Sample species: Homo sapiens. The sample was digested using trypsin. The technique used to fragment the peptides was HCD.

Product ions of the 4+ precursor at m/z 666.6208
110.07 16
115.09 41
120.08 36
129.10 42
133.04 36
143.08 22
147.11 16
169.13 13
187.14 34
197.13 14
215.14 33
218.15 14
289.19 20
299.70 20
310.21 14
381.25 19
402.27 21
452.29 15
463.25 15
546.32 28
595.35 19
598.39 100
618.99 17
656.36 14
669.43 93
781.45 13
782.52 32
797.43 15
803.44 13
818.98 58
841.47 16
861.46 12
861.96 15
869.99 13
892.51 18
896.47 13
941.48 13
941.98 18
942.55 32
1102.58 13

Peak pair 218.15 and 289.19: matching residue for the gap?
Taking the difference yields 71.04, in agreement with alanine (A), residue mass 71.04.

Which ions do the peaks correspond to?
147.11 (y1), 218.15 (y2), 289.19 (y3), 402.27 (y4), 598.39 (y6), 299.70 (y6^2), 669.43 (y7), 782.52 (y8), 942.55 (y9), 1102.58 (y10), 869.99 (y17^2), 803.44 (y22^3), 143.08 (b1), 797.43 (b6), 463.25 (b7^2), 781.45 (b14^2), 861.46 (b15^2), 941.48 (b16^2), 129.10 (y1-H2O), 115.09 (a1), 169.13 (int PV-CO), 197.13 (int PV), 310.21 (int PVL), 381.25 (int PIGL), 452.29 (int PVLAA), 110.07 (Imm-H), 120.08 (Imm-F), 133.04 (Imm-C(cam)), 861.96 (b15^2 iso1), 941.98 (b16^2 iso1)

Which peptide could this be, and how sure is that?
(carb)-VLKEFHQAGKPIGLC(cam)C(cam)IAPVLAAK
Probability: 99%

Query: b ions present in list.
b1, b6, b7, b14, b15 and b16.

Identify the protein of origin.
Glutamine amidotransferase-like class 1 domain-containing protein 3, mitochondrial (GATD3, P0DPI2), residues 162 to 185.